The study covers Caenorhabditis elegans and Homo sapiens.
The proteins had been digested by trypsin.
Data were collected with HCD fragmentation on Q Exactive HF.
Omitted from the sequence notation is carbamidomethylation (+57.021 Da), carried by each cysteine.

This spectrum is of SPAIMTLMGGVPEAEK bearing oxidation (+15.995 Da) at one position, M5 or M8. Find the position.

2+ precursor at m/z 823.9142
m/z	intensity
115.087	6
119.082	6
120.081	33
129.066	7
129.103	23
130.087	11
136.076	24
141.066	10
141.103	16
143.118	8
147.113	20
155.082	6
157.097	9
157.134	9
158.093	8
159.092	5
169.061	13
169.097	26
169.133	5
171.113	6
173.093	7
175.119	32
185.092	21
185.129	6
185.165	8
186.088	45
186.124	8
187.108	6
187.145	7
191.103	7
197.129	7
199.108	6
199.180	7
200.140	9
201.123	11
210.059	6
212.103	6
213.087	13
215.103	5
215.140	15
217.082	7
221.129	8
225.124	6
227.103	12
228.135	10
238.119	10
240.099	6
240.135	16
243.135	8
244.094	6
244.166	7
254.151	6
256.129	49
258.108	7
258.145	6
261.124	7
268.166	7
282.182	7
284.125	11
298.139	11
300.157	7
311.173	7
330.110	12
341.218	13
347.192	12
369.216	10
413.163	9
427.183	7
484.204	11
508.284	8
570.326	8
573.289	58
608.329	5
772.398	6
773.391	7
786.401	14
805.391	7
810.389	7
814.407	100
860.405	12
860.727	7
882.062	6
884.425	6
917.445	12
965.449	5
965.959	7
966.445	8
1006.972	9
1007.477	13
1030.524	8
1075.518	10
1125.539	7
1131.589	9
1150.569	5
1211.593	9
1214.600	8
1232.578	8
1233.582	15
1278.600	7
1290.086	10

The modification is placed on M5, which gives SPAIM(+15.99)TLMGGVPEAEK. Placement on M5 fits y9 at 917.445 and y10 at 1030.524; placement on M8 does not.

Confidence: near certain, 99%
Ion assignments: y1-H2O at 129.10; y1-NH3 at 130.09; y1 at 147.11; a2 at 157.10; b2 at 185.09; a3 at 228.14; b3-H2O at 238.12; internal GVP at 254.15; b3 at 256.13; y2-H2O at 258.15; internal PAI at 282.18; internal PEA at 298.14; internal GGVP at 311.17; a4 at 341.22; y3 at 347.19; b4 at 369.22; internal PEAE at 427.18; y5 at 573.29; y8 at 786.40; y9 at 917.45; y10 at 1030.52; y12 at 1278.60